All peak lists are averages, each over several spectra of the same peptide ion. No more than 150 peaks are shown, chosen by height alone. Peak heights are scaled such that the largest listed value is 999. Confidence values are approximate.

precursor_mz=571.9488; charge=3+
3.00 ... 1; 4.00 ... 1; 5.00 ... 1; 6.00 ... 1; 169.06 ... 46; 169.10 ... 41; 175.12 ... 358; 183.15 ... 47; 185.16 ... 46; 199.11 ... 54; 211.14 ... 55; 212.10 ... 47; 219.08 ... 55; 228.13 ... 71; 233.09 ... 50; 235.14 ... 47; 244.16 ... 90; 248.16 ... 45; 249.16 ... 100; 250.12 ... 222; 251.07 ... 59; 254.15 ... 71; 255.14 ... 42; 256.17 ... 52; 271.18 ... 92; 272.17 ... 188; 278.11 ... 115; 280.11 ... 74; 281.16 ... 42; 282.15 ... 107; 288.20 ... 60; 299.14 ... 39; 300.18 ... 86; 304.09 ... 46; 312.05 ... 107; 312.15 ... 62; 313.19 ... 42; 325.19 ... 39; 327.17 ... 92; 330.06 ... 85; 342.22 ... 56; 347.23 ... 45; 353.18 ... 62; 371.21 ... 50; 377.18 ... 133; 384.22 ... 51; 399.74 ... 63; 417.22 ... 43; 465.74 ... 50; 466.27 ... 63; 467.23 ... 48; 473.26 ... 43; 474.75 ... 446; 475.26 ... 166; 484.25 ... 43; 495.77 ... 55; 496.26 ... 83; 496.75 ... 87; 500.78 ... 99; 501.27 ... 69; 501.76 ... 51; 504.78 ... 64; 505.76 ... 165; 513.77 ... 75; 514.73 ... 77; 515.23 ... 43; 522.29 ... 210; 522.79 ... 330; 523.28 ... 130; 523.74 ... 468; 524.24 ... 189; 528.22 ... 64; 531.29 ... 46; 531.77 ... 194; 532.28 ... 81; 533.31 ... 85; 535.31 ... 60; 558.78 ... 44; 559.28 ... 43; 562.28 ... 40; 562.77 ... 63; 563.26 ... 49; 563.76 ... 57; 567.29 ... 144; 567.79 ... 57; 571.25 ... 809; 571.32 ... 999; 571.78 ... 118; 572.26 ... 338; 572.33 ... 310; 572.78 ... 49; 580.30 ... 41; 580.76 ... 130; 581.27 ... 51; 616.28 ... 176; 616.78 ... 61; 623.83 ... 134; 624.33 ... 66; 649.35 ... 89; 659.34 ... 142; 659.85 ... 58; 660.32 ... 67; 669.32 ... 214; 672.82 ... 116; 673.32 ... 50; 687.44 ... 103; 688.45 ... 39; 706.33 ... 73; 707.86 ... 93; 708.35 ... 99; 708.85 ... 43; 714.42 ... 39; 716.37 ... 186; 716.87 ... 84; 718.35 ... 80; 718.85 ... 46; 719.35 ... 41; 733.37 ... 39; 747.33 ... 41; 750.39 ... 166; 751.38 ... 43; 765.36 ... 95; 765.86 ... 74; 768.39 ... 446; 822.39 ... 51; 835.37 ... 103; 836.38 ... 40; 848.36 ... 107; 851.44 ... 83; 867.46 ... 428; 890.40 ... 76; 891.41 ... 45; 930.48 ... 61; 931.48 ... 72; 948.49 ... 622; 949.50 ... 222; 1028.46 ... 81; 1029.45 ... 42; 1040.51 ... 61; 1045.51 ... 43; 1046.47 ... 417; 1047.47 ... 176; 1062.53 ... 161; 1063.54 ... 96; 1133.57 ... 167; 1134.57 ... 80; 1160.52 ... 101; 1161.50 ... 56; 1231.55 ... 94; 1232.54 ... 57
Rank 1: AINALANPTTNS(+79.97)YKR [very strong]
Intensity explained: 43%
Bond coverage: 10 of 14
Protein: Glutamine synthetase (glnA, P0A9C5)
Protein's organism: Escherichia coli
Order taken from the database: A1-I2, P8-T9, N11-S12, Y13-K14
Identified fragments: y1 at 175.12, PT internal at 199.11, NP internal at 212.10, IN internal at 228.13, ALA internal at 256.17, a3 at 271.18, b3-H2O at 281.16, b3-NH3 at 282.15, b4-NH3 at 353.18, y3 at 466.27, y8-H3PO4(2+) at 474.75, y8-H3PO4(2+) isotope at 475.26, y8-H2O(2+) at 514.73, y8-H2O(2+) isotope at 515.23, y8(2+) at 523.74, y8(2+) isotope at 524.24, y9-H3PO4(2+) at 531.77, y9-H3PO4(2+) isotope at 532.28, y4-H3PO4 at 535.31, y10-H3PO4(2+) at 567.29, y10-H3PO4(2+) isotope at 567.79, y9(2+) at 580.76, y9(2+) isotope at 581.27, y10(2+) at 616.28, y10(2+) isotope at 616.78, y11-H3PO4(2+) at 623.83, y11-H3PO4(2+) isotope at 624.33, y5-H3PO4 at 649.35, y12-H3PO4(2+) at 659.34, y12-H3PO4(2+) isotope at 659.85, y11(2+) at 672.82, y11(2+) isotope at 673.32, y12(2+) at 708.35, y12(2+) isotope at 708.85, y13-H3PO4(2+) at 716.37, y13-H3PO4(2+) isotope at 716.87, y5 at 747.33, y6-H3PO4 at 750.39, y6-H3PO4 isotope at 751.38, y13(2+) at 765.36, y13(2+) isotope at 765.86, y6 at 848.36, y7-H3PO4 at 851.44, y8-H3PO4 at 948.49, y8-H3PO4 isotope at 949.50, y8-H2O at 1028.46, y8-H2O isotope at 1029.45, y8 at 1046.47, y8 isotope at 1047.47, y9-H3PO4 at 1062.53, y9-H3PO4 isotope at 1063.54, y10-H3PO4 at 1133.57, y10-H3PO4 isotope at 1134.57, y9 at 1160.52, y10 at 1231.55, y10 isotope at 1232.54

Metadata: Organism of origin: Escherichia coli. Fragmentation used: HCD.